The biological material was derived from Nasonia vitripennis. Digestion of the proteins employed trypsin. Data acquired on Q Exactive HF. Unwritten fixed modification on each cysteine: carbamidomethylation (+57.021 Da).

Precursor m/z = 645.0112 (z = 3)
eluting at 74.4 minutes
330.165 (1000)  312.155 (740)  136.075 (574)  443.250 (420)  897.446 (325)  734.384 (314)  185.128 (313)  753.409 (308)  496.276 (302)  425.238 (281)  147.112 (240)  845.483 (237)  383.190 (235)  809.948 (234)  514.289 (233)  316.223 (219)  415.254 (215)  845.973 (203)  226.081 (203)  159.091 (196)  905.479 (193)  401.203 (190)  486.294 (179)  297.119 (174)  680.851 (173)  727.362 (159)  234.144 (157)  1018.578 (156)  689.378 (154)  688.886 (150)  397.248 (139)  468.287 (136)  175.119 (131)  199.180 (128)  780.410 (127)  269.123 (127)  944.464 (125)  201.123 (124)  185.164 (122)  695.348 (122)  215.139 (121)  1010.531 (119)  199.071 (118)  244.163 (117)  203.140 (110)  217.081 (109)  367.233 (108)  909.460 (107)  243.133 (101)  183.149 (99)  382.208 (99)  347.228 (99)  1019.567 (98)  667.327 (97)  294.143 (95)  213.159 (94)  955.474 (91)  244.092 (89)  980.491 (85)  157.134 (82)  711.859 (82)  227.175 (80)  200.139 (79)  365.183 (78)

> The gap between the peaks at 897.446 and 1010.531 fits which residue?
The gap is 113.085, which matches leucine or isoleucine (L/I), residue mass 113.084.

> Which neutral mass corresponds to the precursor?
1932.012 Da; that is (m/z − 1.00728) times 3.

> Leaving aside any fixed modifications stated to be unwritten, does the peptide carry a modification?
None to report.

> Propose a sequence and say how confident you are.
ENALERPILYSNWLSK, 99%

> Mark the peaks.
imm. Y = 136.075 | y1 = 147.112 | imm. W = 159.091 | b2-H2O = 226.081 | y2 = 234.144 | b2 = 244.092 | b3-H2O = 297.119 | y3 = 347.228 | y11++ = 688.886 | b6-H2O = 695.348 | y6 = 734.384 | y12++ = 753.409 | y13++ = 809.948 | y7 = 897.446 | b8-H2O = 905.479 | y8 = 1010.531 | b9-H2O = 1018.578

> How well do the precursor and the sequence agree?
Error +0.7 ppm vs. calculated m/z 645.0108.

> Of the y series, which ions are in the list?
y1, y2, y3, y6, y7, y8, y11, y12 and y13.

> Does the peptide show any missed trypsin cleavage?
Zero.

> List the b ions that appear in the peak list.
b2.